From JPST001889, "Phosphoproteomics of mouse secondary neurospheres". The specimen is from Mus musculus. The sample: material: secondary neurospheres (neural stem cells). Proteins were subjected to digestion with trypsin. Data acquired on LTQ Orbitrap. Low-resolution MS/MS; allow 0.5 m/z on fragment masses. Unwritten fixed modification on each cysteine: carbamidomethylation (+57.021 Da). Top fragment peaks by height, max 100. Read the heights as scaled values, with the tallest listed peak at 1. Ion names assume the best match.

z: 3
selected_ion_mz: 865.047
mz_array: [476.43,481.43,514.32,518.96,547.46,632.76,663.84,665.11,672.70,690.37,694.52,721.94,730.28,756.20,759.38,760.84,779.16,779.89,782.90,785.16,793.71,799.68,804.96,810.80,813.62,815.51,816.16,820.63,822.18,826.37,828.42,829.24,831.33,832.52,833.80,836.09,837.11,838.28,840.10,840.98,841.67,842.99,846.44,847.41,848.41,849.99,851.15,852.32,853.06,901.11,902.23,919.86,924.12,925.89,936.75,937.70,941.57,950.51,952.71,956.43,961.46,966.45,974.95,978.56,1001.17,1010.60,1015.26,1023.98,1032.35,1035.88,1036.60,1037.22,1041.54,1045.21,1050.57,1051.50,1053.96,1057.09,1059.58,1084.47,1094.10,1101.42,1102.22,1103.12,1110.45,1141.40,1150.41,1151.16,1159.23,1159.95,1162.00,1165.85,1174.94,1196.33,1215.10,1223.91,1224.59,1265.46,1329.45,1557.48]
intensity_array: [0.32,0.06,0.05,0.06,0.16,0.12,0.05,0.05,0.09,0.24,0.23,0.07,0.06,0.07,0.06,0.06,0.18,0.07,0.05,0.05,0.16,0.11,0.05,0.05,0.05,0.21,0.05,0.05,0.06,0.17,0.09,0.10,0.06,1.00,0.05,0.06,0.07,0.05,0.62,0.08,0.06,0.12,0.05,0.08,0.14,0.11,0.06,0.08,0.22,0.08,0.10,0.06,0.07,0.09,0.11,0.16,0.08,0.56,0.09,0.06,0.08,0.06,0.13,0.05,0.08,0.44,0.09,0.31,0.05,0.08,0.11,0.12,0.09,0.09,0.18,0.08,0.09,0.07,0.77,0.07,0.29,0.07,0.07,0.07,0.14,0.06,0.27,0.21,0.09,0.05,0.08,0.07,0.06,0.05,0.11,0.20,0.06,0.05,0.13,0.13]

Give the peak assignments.
* 476.43 = y4
* 547.46 = y5 +A
* 694.52 = y6 +F
* 1329.45 = y11
* 721.94 = y12(2+) +L
* 829.24 = y14(2+) +VD
* 1057.09 = y19(2+)
* 481.43 = b4
* 937.70 = b9
* 1036.60 = b10 +V
* 632.76 = b12(2+) +DL
* 690.37 = b13(2+) +D
* 950.51 = b17(2+)
* 1023.98 = b18(2+) +F
* 1059.58 = b19(2+) +A
* 1103.12 = b20(2+) +S
* 815.51 = y15-98(2+)
* 837.11 = b16-98(2+)
* 974.95 = b18-98(2+)
* 1015.26 = b18-18(2+)
* 1010.60 = b19-98(2+)
* 1050.57 = b19-18(2+)
* 1053.96 = b20-98(2+)
* 1094.10 = b20-18(2+)
* 1215.10 = b22-18(2+)
* 832.52 = prec-98(3+)

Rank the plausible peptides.
NRPLPNSSAVDLDS[+79.9663]S[+79.9663]GEFASIEK
Estimated confidence: very high, 99%

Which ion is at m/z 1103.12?
m/z 1103.12 is identified as b20(2+), representing the first 20 residues (NRPLPNSSAVDLDSSGEFAS), charge 2+.

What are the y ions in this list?
y4, y5, y6, y11, y12, y14 and y19.